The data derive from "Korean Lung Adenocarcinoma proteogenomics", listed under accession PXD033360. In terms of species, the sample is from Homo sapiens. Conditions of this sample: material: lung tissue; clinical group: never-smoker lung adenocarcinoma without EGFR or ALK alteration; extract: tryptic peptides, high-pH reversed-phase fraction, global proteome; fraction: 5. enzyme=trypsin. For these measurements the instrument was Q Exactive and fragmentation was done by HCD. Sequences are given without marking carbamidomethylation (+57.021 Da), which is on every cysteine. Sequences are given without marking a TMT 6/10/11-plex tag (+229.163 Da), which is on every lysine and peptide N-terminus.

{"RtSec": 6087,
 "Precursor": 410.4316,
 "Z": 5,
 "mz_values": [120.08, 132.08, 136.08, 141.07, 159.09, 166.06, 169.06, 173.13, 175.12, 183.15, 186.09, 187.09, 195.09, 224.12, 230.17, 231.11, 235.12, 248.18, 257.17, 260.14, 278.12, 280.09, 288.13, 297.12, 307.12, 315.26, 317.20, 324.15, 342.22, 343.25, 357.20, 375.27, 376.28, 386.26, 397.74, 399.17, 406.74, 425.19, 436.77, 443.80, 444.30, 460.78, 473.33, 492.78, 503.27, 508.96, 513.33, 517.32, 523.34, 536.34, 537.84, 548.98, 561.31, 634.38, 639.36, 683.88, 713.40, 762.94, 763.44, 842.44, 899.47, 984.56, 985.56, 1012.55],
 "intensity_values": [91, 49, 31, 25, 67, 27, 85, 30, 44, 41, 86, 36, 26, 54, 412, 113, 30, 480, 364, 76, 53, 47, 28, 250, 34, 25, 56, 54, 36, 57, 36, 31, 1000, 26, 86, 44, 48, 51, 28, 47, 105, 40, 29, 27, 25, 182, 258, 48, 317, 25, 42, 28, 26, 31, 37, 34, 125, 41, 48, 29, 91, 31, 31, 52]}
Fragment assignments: {"Imm-W": 159.09, "cleaved tag": 230.17, "y2 2+": 257.17, "y4 2+": 342.22, "y1": 376.28, "y5-H2O 2+": 397.74, "y5 2+": 406.74, "int. TWH": 425.19, "y2": 513.33, "y10-H2O 2+": 639.36}
Likeliest peptide: VTWHPLSADEGLHK
Match confidence: good
Alternative assignments: none
Mods: only the fixed ones | Theoretical neutral mass: 2047.1257 Da | Precursor mass error: -2.0 ppm | Bond coverage: 4 of 13 | Protein: Collagen alpha-1(XIV) chain (COL14A1, Q05707) | Protein positions: 642-655 | Protein's organism: Homo sapiens | Precursor neutral mass: 2047.122 Da | Stretches of unproven order: V1-D9, G11-L12